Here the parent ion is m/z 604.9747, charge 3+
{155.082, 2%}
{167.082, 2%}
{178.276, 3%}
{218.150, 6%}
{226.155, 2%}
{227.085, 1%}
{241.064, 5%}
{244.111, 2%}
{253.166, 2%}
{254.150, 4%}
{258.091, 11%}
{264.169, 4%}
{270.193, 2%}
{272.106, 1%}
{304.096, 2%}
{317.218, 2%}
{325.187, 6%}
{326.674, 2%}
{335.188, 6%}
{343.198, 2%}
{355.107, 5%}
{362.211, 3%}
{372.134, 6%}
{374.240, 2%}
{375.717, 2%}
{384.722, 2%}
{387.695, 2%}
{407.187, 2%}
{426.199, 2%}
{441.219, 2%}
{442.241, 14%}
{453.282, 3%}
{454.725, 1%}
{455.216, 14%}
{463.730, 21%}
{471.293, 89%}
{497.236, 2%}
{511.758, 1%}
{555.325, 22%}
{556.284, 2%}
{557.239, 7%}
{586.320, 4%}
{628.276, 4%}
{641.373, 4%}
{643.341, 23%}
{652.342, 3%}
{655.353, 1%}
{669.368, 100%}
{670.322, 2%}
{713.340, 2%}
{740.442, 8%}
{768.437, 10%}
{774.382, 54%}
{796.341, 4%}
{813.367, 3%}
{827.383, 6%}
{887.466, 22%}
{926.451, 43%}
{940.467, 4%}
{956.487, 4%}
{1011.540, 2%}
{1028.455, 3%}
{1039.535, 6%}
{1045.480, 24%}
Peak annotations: none
Ranking: no peptide assigned
Measured neutral mass: 1811.902 Da

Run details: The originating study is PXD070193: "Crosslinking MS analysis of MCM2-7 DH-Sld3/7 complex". Biological source: Saccharomyces cerevisiae. Crosslinking mass spectrometry was used to check the 3D organisation of the phosphorylated MCM2-7 double hexamer bound to Sld3-Sld7, especially the flexible Sld3/7 regions, in support of cryo-EM models. A single BS3-crosslinked preparation was digested and fractionated by size exclusion chromatography, and each fraction was analysed by LC-MS/MS, with some fractions injected twice. The sample: run type: fraction series; material: purified MCM2-7 double hexamer-Sld3/Sld7 protein complex; treatment: BS3 crosslinking; dose: 5 mM BS3; extract: tryptic peptides, size exclusion enriched crosslinked peptides; fraction: SEC fraction 9. Protease: trypsin. MS used: Orbitrap Fusion Lumos.